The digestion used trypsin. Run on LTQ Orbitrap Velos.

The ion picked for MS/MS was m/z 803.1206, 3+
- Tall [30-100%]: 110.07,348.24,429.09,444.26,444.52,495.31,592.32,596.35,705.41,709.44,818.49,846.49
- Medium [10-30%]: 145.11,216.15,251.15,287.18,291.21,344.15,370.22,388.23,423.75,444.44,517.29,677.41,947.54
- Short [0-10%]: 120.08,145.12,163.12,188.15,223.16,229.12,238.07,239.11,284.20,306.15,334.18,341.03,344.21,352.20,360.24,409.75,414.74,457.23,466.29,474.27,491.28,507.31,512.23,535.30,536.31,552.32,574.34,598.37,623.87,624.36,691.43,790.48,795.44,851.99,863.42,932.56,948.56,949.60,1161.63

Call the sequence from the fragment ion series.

Precursor at m/z 803.1206 and 3+, hence neutral mass 2406.340 Da.

y series from the C-terminal end, starting value H2O + H+ (19.018):
y1 291.21: +272.19 = K(+144.10)
y2 348.24: +57.03 = G
y3 495.31: +147.07 = F
y4 596.35: +101.04 = T
y5 709.44: +113.09 = L/I
y6 846.49: +137.05 = H
y7 947.54: +101.05 = T
Step from the last y ion to MH+: 1459.81 = an unassigned stretch

b ladder as read from the N-terminus, with a proton (1.007) as the base:
b1 216.15: +215.14 = A with the terminal +144.10
b2 287.18: +71.03 = A
b3 388.23: +101.05 = T
b4 535.30: +147.07 = F
b5 592.32: +57.02 = G
b6 705.41: +113.09 = L/I
b7 818.49: +113.08 = L/I
b(n) 1161.63: +343.14 = an unassigned stretch

Joining the ladders at b 1161.63 and y 947.54: 299.18 = an unassigned stretch

Combined: (itraq4)-AATFGLL[gap 343.14][gap 299.18]THLTFGK(itraq4). These steps give only the mass of each gap. Each L may be isoleucine.

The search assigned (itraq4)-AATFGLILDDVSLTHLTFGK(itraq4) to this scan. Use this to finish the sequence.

- LDD: calculated 343.138, observed 343.14
- VSL: calculated 299.185, observed 299.18
The peptide's calculated mass is 2406.340 Da.

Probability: 99%
Ion assignments: {"291.21": "y1", "348.24": "y2", "495.31": "y3", "596.35": "y4", "709.44": "y5", "846.49": "y6", "423.75": "y6 2+", "947.54": "y7", "474.27": "y7 2+", "574.34": "y9 2+", "623.87": "y10 2+", "795.44": "y13 2+", "851.99": "y14 2+", "216.15": "b1", "287.18": "b2", "388.23": "b3", "535.30": "b4", "592.32": "b5", "705.41": "b6", "818.49": "b7", "1161.63": "b10", "691.43": "y5-H2O", "414.74": "y6-H2O 2+", "370.22": "b3-H2O", "517.29": "b4-H2O", "188.15": "a1", "360.24": "a3", "677.41": "a6", "223.16": "int HL-CO", "229.12": "int LD", "239.11": "int TH", "251.15": "int HL", "284.20": "int GLI", "344.15": "int LDD", "352.20": "int LTH", "457.23": "int ILDD", "110.07": "Imm-H", "120.08": "Imm-F", "145.11": "whole tag"}